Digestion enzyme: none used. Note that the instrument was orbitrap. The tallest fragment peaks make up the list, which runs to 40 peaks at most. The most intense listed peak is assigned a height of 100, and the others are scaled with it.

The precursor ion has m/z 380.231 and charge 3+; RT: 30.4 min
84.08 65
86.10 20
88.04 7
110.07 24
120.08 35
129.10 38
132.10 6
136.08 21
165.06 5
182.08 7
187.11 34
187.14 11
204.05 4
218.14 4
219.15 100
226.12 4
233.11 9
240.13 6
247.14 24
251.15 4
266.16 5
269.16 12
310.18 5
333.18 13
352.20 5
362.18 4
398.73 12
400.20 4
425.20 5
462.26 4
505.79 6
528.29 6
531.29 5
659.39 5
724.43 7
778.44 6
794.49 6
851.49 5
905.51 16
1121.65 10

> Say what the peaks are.
132.10 (y1 +L), 269.16 (y2 +H), 531.29 (y4 +YV), 659.39 (y5 +K), 398.73 (y6^2 +H), 505.79 (y8^2 +TI), 251.15 (y2-H2O), 84.08 (K-NH3 immonium), 86.10 (L/I immonium), 110.07 (H immonium), 136.08 (Y immonium)

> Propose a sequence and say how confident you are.
KTIHKYVHL, probability 99%